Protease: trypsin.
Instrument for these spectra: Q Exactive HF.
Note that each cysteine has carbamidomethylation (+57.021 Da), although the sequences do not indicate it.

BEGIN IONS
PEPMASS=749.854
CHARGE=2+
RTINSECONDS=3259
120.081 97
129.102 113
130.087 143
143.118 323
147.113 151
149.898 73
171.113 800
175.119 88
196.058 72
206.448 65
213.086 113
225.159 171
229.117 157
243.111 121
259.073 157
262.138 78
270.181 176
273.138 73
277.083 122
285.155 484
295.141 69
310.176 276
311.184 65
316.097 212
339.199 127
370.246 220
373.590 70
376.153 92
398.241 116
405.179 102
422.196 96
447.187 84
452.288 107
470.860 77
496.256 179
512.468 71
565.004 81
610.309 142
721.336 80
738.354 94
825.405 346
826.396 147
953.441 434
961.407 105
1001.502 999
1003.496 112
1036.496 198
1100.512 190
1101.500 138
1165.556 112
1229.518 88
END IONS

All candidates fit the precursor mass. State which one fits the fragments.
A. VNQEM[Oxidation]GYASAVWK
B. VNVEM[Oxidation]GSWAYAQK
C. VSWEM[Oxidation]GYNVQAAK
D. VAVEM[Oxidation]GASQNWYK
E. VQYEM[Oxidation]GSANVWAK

It is D, VAVEM[Oxidation]GASQNWYK.

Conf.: 0.99
Marked peaks: 147.113 -> y1 | 310.176 -> y2 | 496.256 -> y3 | 610.309 -> y4 | 738.354 -> y5 | 825.405 -> y6 | 953.441 -> y8 | 1229.518 -> y10 | 171.113 -> b2 | 270.181 -> b3 | 129.102 -> y1-H2O | 130.087 -> y1-NH3 | 721.336 -> y5-NH3 | 143.118 -> a2 | 376.153 -> int. VEM[Oxidation] | 447.187 -> int. AVEM[Oxidation]